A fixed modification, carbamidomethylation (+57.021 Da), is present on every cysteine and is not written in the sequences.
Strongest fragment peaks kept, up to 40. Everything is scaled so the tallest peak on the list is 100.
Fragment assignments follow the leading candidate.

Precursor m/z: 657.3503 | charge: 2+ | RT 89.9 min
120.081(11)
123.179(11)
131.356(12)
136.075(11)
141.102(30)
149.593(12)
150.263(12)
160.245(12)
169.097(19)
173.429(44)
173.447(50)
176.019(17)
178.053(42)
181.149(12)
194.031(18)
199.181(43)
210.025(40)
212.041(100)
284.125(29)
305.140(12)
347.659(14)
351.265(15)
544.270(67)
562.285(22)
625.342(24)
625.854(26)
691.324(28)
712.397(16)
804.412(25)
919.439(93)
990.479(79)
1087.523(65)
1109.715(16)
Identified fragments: int(PA-28) 141.10, int(PA) 169.10, a2 199.18, int(PAD) 284.13, y10^2 544.27, y5 562.29, y6 691.32, y7 804.41, y8 919.44, y9 990.48, y10 1087.52
Proposed peptide: LLPADLENATEK
Match confidence: 99%
Not ruled out: none
Mods: none
Elemental formula: C57H96N14O21
Theoretical neutral mass: 1312.6874 Da
Error: -1.1 ppm
Share of listed intensity explained: 49%
Source protein: Coiled-coil domain-containing protein 73 (Ccdc73, Q8CDM4)
Residues: 606-617
Organism: Mus musculus
Measured neutral mass: 1312.686 Da
Order taken from the database: N8-K12

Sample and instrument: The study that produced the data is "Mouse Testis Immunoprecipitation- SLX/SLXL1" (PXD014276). Organism(s): Mus musculus. Sample conditions: material: testis lysate; treatment: SLX/SLXL1 antibody immunoprecipitation. Digestion enzyme: trypsin. Fragmentation by HCD.